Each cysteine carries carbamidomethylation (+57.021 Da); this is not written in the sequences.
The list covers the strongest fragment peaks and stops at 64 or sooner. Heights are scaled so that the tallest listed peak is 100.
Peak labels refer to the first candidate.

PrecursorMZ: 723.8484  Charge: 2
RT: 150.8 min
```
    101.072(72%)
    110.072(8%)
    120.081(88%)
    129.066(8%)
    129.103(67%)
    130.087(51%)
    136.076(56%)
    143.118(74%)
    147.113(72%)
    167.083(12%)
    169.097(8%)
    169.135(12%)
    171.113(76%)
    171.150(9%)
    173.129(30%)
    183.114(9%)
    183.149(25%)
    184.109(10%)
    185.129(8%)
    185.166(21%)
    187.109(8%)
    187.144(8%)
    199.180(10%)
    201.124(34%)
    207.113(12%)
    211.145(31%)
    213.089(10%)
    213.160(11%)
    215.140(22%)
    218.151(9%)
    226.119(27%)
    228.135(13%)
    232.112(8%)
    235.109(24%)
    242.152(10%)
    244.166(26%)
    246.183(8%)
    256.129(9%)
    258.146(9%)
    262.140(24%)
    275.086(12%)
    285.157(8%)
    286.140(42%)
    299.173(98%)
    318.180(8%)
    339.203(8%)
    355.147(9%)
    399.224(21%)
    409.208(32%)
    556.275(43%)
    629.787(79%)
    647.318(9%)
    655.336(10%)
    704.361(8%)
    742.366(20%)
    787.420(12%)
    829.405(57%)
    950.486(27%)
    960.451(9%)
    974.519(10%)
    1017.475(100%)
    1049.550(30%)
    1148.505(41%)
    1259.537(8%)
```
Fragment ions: y1 +K 147.113, y2 +N[+0.9840] 262.140, y3 +F 409.208, y4 +F 556.275, y5 +V 655.336, y6 +S 742.366, y7 +S 829.405, y8 +M 960.451, y9 +G 1017.475, y10 +M 1148.505, b2 +AV 171.113, b3 +Q 299.173, y1-H2O 129.103, y1-NH3 130.087, y11-NH3 1259.537, y11-H2O++ 629.787, a2 143.118, internal-SV-H2O 169.097, internal-SV 187.109, internal-VQ 228.135, Q immonium 101.072, F immonium 120.081
Candidate: AVQMGMSSVFFN[+0.9840]K
Estimated confidence: confident
Modifications: deamidation on N12
Calculated monoisotopic mass: 1445.6683 Da
Matched intensity: 61%
Source protein: Cytosolic 10-formyltetrahydrofolate dehydrogenase (ALDH1L1, O75891)
Protein positions: 691-703
Order not shown by the fragments: A1-V2

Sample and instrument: The biological source of the sample is Homo sapiens. The sample: method: Q Exactive, LC-MS/MS. Proteolysis: trypsin. Fragmentation mode: HCD.